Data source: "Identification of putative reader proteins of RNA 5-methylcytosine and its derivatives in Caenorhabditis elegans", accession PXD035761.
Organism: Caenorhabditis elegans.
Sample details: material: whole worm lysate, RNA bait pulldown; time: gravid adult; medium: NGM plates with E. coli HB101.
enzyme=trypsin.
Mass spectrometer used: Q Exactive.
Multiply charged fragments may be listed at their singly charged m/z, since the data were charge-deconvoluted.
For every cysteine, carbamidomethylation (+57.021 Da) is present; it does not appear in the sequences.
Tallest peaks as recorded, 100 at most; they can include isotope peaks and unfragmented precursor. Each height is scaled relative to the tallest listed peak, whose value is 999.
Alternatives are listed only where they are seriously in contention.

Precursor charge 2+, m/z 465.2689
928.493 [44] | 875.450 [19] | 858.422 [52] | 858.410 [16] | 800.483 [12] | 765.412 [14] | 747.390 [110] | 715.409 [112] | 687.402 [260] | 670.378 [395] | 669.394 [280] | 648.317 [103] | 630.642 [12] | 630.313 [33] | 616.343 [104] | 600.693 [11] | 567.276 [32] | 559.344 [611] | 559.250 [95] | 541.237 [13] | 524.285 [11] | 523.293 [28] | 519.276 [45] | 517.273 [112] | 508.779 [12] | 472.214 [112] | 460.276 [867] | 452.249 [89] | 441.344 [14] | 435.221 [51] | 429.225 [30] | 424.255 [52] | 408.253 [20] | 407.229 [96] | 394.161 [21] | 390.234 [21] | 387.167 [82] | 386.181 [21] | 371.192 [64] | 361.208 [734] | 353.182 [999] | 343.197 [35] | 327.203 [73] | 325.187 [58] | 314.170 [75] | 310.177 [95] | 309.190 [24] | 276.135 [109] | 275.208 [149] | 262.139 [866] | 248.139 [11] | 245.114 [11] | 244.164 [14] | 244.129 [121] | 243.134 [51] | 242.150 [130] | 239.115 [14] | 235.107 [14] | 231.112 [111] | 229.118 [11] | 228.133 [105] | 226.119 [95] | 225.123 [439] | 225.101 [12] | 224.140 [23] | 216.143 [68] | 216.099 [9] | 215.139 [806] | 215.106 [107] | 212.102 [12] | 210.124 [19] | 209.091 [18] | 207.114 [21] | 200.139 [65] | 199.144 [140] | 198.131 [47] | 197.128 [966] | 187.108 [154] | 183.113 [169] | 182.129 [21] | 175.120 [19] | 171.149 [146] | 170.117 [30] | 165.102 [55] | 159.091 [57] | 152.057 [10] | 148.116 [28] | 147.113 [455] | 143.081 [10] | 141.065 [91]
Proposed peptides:
1. ELQVVVDK - very high
PTMs: none
Chemical formula: C41H72N10O14
Calculated mass: 928.5229 Da
Error: +0.3 ppm
Intensity explained: 66%
Backbone bonds with an ion: 7 of 7
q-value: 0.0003
Species: Caenorhabditis elegans
Neutral mass: 928.523 Da
Labelled peaks: y(1) 147.113 | y(1) M+1 148.116 | internal VV-28 171.149 | internal VV 199.144 | internal QV-28 200.139 | a(2) 215.139 | a(2) M+1 216.143 | b(2)-18 225.123 | internal QV 228.133 | internal LQ 242.150 | b(2) 243.134 | y(2)-18 244.129 | y(2)-17 245.114 | y(2) 262.139 | internal VVD 314.170 | internal QVV 327.203 | a(3) 343.197 | b(3)-18 353.182 | y(3) 361.208 | b(3) 371.192 | b(4)-18 452.249 | y(4) 460.276 | y(5) 559.344 | y(6)-18 669.394 | y(6)-17 670.378 | y(6) 687.402 | b(7)-18 765.412 | y(7) 800.483